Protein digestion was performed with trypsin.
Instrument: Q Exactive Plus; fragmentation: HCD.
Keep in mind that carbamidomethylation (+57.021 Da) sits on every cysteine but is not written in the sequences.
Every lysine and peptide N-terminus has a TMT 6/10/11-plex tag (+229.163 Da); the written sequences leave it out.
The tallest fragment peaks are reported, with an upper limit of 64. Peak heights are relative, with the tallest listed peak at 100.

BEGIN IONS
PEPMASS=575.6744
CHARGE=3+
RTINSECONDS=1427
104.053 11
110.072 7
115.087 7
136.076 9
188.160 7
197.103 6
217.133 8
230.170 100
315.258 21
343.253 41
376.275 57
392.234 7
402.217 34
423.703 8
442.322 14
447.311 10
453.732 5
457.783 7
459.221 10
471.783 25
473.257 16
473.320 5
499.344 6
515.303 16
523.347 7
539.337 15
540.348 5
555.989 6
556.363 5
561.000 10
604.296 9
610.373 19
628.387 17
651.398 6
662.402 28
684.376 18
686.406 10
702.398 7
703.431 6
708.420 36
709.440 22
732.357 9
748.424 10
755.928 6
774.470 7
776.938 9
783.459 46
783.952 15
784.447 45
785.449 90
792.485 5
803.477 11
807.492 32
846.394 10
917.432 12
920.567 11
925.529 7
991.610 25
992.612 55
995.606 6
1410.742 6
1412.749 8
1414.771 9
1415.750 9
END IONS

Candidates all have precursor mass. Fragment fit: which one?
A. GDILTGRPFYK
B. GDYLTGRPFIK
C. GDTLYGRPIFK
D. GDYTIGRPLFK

A, namely GDILTGRPFYK. Count the b and y ions that match: 10 for A, 3 for B, 4 for C and 4 for D.

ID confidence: near certain
Peaks accounted for:
136.076	Y immonium
230.170	whole tag
376.275	y1
392.234	y4(2+)
402.217	b2
471.783	b7(2+)
515.303	b3
539.337	y2
610.373	b4-H2O
628.387	b4
662.402	y9(2+)
686.406	y3
783.459	y4
925.529	b7-NH3